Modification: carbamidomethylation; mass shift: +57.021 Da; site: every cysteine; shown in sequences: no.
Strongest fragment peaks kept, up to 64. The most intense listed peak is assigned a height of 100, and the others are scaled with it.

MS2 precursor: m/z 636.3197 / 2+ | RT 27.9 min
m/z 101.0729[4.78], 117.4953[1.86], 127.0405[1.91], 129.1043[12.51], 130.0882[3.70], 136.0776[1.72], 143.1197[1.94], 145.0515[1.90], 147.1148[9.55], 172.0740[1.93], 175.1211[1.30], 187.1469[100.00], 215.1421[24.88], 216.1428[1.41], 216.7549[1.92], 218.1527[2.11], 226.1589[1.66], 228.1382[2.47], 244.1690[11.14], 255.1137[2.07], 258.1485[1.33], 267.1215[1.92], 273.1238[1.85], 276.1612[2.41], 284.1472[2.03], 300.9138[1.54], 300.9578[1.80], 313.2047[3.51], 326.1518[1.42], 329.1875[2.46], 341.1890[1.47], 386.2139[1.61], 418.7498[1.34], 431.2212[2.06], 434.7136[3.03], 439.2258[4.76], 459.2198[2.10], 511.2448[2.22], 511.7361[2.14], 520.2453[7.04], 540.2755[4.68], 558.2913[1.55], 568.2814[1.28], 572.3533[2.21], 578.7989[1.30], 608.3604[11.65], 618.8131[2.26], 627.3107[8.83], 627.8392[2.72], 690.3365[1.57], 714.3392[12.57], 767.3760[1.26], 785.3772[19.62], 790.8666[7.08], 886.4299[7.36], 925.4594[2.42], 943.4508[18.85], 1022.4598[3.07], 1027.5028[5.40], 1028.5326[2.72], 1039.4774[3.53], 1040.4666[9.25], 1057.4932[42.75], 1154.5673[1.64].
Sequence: TLNGTASSTYEK (99%)
Modified residues: none
Calculated mass: 1270.6041 Da
Share of listed intensity explained: 76%
Backbone bonds with an ion: 10 of 11
Organism: Carnobacterium divergens
Precursor neutral mass: 1270.625 Da
Stretches of unproven order: T1-L2
Peak labels: 129.1043 -> y1-H2O, 130.0882 -> y1-NH3, 136.0776 -> imm Y, 147.1148 -> y1, 172.0740 -> internal NG, 187.1469 -> a2, 215.1421 -> b2, 216.1428 -> b2 isotope, 228.1382 -> internal LN, 255.1137 -> internal NGT-H2O, 258.1485 -> y2-H2O, 273.1238 -> internal NGT, 276.1612 -> y2, 329.1875 -> b3, 386.2139 -> b4, 434.7136 -> y8-H2O^2+, 439.2258 -> y3, 520.2453 -> y10-H2O^2+, 540.2755 -> y4, 558.2913 -> b6, 627.3107 -> y5, 714.3392 -> y6, 767.3760 -> y7-H2O, 785.3772 -> y7, 886.4299 -> y8, 943.4508 -> y9, 1039.4774 -> y10-H2O, 1040.4666 -> y10-NH3, 1057.4932 -> y10

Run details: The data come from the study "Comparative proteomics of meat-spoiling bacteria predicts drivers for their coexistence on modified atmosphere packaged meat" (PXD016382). Experimental condition: material: bacterial cells; medium: meat simulation medium; time: exponential growth phase. For digestion, trypsin was used. Recorded with HCD fragmentation (instrument: Q Exactive HF-X).